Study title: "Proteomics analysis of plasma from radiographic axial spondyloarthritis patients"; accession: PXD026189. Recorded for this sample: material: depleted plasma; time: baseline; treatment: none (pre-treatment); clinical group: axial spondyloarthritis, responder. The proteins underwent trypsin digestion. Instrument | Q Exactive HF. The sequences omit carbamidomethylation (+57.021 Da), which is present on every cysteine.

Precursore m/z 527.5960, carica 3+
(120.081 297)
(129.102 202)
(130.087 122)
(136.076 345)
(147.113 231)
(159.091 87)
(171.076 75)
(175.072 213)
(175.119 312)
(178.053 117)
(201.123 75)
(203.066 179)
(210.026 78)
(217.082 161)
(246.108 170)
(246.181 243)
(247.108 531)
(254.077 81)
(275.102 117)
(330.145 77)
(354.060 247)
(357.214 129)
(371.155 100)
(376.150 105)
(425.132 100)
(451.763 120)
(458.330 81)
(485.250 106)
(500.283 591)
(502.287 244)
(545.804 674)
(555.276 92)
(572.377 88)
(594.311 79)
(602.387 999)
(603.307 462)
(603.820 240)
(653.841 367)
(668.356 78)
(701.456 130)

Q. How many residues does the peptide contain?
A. Peptide length = 13 residues.

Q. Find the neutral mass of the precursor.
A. Evaluating 3 × (m/z − 1.00728) gives 1579.766 Da.

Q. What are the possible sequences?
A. [Gln->pyro-Glu]-QYTDSTFRVPVER
Certainty: 0.99

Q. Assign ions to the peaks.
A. y9++ = 545.804 | y4 = 500.283 | a2 = 247.108 | y11++ = 653.841 | immonium Y = 136.076 | y1 = 175.119 | immonium F = 120.081 | y8++ = 502.287 | internal-DS-CO = 175.072 | internal-DS = 203.066 | internal-TD = 217.082 | y7++ = 451.763 | b2 = 275.102 | b3 = 376.150 | y10-H2O++ = 594.311